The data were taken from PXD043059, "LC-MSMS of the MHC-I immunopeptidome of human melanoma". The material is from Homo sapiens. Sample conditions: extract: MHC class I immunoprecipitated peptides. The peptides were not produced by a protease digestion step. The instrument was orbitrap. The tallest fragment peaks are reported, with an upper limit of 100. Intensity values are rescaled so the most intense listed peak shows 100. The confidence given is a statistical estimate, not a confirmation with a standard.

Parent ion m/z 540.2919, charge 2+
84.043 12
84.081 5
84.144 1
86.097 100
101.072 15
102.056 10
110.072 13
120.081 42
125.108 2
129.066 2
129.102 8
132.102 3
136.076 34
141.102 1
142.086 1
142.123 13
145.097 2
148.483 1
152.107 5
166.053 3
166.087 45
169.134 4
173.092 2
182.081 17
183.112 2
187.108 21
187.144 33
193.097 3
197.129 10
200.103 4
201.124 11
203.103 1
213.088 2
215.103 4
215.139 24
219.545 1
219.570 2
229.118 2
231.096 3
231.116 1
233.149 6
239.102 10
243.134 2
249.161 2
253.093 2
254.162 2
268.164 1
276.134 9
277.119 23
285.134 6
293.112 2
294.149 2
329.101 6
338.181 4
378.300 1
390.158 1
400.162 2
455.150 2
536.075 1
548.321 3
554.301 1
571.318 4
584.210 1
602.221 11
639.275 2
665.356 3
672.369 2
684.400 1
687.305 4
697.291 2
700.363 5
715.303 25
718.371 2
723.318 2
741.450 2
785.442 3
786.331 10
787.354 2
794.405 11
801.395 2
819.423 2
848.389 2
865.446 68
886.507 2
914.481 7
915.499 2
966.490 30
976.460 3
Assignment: LTAERITEF
How sure: confident
Chemical formula: C48H78N12O16 | Calculated monoisotopic mass: 1078.5659 Da | Precursor mass error: +3.1 ppm | Share of listed intensity explained: 57% | Bond coverage: 8 of 8 | Organism: Homo sapiens | Neutral mass: 1078.569 Da
Fragment annotation: E-H2O immonium at 84.043; L/I immonium at 86.097; E immonium at 102.056; F immonium at 120.081; internal TA-CO at 145.097; y1 at 166.087; internal TA at 173.092; a2 at 187.144; b2-H2O at 197.129; internal TE-CO at 203.103; internal TE-H2O at 213.088; b2 at 215.139; internal TE at 231.096; b3-H2O at 268.164; y2-H2O at 277.119; b5-NH3 at 554.301; b5 at 571.318; y5 at 665.356; b6 at 684.400; b7 at 785.442; y6 at 794.405; y7 at 865.446; b8 at 914.481; y8 at 966.490